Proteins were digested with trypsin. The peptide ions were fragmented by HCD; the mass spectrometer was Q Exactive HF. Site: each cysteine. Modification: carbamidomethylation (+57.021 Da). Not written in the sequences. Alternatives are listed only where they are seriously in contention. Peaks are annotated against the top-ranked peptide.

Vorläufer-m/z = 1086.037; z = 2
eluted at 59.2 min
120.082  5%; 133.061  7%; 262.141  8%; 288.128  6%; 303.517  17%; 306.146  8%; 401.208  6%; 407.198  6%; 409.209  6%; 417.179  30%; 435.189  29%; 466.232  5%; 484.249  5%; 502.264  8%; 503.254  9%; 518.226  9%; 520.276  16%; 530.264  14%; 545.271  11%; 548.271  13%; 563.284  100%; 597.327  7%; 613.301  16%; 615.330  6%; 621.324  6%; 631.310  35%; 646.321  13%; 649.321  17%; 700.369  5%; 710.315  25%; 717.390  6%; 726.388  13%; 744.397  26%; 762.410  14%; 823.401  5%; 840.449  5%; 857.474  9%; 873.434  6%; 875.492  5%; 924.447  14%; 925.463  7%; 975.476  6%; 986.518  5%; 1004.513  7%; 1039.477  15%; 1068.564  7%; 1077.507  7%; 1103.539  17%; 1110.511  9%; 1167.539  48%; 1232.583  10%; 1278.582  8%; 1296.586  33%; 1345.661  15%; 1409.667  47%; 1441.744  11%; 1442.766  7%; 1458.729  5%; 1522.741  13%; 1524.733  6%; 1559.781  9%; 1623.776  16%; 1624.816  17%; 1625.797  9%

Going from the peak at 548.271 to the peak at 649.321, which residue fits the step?
The observed gap, 101.050, agrees with the residue mass of threonine (T), 101.048.

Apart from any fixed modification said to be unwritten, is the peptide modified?
Yes: oxidation on M15.

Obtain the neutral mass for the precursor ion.
2170.059 Da, found by subtracting 1.00728 from the m/z and multiplying the difference by 2.

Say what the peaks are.
120.082: imm(F) | 262.141: y2 | 306.146: b3 | 409.209: y3 | 417.179: b4-18 | 435.189: b4 | 466.232: y4 | 520.276: a5 | 530.264: b5-18 | 545.271: y5-18 | 548.271: b5 | 563.284: y5 | 621.324: a6 | 631.310: b6-18 | 646.321: y6-64 | 649.321: b6 | 710.315: y6 | 744.397: b7-18 | 762.410: b7 | 823.401: y7 | 857.474: b8-18 | 875.492: b8 | 924.447: y8 | 975.476: y18-17^2 | 986.518: b9-18 | 1039.477: y9 | 1077.507: p-17^2 | 1103.539: y11-64 | 1110.511: y10 | 1167.539: y11 | 1232.583: y12-64 | 1278.582: y12-18 | 1296.586: y12 | 1345.661: y13-64 | 1409.667: y13 | 1522.741: y14 | 1623.776: y15

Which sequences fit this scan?
FGTEITILEGADTIM(+15.99)PGFDK
Conf.: 0.99
Could also be: none close

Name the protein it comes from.
Dihydrolipoyl dehydrogenase (lpdA, A0ABT6TFS5, Cohnella hashimotonis), residues 198 to 217.

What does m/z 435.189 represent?
m/z 435.189 is labelled b4, which refers to the first 4 residues (FGTE), charge 1+.

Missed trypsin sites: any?
No.